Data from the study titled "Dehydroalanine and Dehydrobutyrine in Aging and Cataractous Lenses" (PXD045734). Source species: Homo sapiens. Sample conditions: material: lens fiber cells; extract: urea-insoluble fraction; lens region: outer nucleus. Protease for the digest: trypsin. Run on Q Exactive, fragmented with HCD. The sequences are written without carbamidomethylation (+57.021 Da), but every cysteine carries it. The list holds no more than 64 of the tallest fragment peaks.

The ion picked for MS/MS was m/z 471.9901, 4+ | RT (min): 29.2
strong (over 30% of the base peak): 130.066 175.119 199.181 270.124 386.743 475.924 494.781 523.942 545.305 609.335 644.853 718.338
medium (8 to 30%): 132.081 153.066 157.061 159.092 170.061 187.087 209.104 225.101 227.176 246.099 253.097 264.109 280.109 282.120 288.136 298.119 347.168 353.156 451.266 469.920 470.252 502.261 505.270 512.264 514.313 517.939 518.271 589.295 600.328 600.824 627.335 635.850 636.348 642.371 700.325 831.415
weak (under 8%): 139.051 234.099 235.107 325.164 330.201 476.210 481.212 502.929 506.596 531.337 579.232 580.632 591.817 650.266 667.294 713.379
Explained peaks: 175.119 y1 +R; 531.337 y4 +SIR; 330.201 y5++ +Q; 386.743 y6++ +I; 451.266 y7++ +Q[Deamidated]; 494.781 y8++ +S; 545.305 y9++ +T; 609.335 y10++ +Q; 644.853 y11++ +A; 713.379 y12++ +H; 475.924 y12+++; 523.942 y14+++ +GS; 514.313 y4-NH3; 642.371 y5-NH3; 600.328 y10-H2O++; 600.824 y10-NH3++; 635.850 y11-H2O++; 298.119 b2-H2O; 579.232 b5-H2O; 650.266 b6-H2O; 288.136 a2; 209.104 int HA; 264.109 int GSH-H2O; 282.120 int GSH; 353.156 int GSHA; 159.092 Imm-W; 636.348 y11-H2O++ M+1
Candidates, best first:
#1 EWGSHAQTSQ[Deamidated]IQSIRR (confident, 98%)
Elemental formula: C79H125N27O27; Monoisotopic mass: 1883.9238 Da; Error: +4.0 ppm; Backbone bonds with an ion: 11 of 15; Source protein: Beta-crystallin A3 (CRYBA1, P05813); Location: 197-212; Protein's organism: Homo sapiens; Residues the ladder does not order: E1-W2, G3-S4, S13-R15